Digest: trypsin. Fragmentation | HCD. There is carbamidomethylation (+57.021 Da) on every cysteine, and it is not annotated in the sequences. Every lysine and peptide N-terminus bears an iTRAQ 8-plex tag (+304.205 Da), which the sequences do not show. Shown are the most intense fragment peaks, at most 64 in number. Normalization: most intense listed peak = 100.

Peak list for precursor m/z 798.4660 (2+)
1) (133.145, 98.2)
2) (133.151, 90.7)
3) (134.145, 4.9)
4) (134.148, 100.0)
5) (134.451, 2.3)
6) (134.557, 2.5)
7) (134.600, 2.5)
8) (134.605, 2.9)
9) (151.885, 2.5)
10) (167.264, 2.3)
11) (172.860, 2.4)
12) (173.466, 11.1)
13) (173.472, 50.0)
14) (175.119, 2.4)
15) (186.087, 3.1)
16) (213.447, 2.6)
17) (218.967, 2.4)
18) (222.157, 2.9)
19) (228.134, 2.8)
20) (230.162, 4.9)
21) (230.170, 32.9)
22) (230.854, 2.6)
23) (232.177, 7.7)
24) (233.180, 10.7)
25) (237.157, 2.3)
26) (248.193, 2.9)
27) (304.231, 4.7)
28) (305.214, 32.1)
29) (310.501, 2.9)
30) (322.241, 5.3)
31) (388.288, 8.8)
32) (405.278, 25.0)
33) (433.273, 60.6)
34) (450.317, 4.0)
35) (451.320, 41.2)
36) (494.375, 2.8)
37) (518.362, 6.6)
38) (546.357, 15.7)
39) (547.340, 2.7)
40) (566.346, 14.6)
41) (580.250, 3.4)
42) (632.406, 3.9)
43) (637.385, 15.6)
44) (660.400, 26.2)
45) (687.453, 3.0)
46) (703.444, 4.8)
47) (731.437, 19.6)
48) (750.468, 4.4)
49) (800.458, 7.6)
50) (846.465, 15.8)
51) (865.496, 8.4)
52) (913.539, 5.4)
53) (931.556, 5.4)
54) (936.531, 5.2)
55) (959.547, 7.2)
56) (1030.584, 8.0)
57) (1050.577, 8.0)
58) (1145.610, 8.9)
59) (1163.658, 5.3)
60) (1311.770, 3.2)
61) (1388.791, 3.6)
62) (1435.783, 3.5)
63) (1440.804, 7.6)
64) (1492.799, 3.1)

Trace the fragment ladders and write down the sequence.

Since the precursor at m/z 798.4660 has charge 2+, its neutral mass is 1594.917 Da.

For the y series, read from the C-terminus and start from water plus a proton (19.018):
y1 451.320: +432.302 = K(+304.21)
y2 566.346: +115.026 = D
y3 637.385: +71.039 = A
y4 750.468: +113.083 = L/I
y5 865.496: +115.028 = perhaps D
y6 936.531: +71.035 = A
y7 1050.577: +114.046 = N
y8 1163.658: +113.081 = L/I
From the last y ion to the whole peptide (MH+): 432.27 = Q with the terminal +304.21

From the N-terminus, the b series, with one proton (1.007) as its origin:
b1 433.273: +432.266 = Q with the terminal +304.21
b2 546.357: +113.084 = L/I
b3 660.400: +114.043 = N
b4 731.437: +71.037 = A
b5 846.465: +115.028 = perhaps D
b6 959.547: +113.082 = L/I
b7 1030.584: +71.037 = A
b8 1145.610: +115.026 = D
Delta (MH+ - H2O - last b): 432.30 = K(+304.21)

Putting the steps together: QLNA(115.028 Da)LADK. This is not a full sequence. L stands for leucine or isoleucine, which have the same mass.

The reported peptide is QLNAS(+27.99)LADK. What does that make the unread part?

- S(+27.99): calculated 115.027, observed 115.028
Peptide mass: 1594.914 Da (calculated).

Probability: 90%
Assigned peaks:
- 451.32: y1
- 566.35: y2
- 637.39: y3
- 750.47: y4
- 865.50: y5
- 936.53: y6
- 1050.58: y7
- 1163.66: y8
- 433.27: b1
- 546.36: b2
- 660.40: b3
- 731.44: b4
- 846.47: b5
- 959.55: b6
- 1030.58: b7
- 1145.61: b8
- 405.28: a1
- 518.36: a2
- 632.41: a3
- 703.44: a4
- 931.56: a6
- 305.21: tag ion